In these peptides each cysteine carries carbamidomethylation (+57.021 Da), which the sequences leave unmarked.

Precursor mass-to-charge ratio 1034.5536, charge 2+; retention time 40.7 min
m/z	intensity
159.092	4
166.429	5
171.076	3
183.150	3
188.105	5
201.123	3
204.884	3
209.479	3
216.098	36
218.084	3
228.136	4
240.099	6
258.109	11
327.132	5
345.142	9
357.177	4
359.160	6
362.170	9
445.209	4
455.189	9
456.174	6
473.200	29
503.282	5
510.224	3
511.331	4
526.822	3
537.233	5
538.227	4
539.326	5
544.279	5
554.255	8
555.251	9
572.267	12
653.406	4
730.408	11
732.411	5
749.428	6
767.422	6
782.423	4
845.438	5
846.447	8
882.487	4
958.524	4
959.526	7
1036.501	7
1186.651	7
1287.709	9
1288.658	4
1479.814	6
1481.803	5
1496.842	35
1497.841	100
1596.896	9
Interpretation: NTEQVPLTNIIDNINEIK (high, 90%)
Monoisotopic mass: 2067.0848 Da
Error: +3.8 ppm
Share of listed intensity explained: 45%
Bond coverage: 8 of 17
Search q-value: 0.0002
Order not shown by the fragments: N1-T2, P6-I10, N13-I14, N15-K18
Matched peaks:
188.105 a2
216.098 b2
228.136 internal QV
240.099 internal EQ-H2O
258.109 internal EQ
327.132 b3-H2O
345.142 b3
357.177 internal EQV
359.160 internal TEQ
455.189 b4-H2O
456.174 b4-NH3
473.200 b4
503.282 y4
554.255 b5-H2O
572.267 b5
730.408 y6
845.438 y7
958.524 y8
1479.814 y13-NH3
1496.842 y13

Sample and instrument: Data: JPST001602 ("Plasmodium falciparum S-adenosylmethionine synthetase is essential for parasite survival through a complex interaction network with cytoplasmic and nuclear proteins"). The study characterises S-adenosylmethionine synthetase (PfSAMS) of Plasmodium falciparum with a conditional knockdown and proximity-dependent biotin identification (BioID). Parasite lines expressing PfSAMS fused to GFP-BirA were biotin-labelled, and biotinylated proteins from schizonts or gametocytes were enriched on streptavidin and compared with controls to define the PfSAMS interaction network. Sample conditions: organism: Plasmodium falciparum; strain: NF54; extract: streptavidin pull-down of biotinylated proteins; method: nanoLC-MS/MS Orbitrap Exploris 480 DDA positive mode. Digestion of the proteins employed trypsin. MS2 fragmentation method: HCD.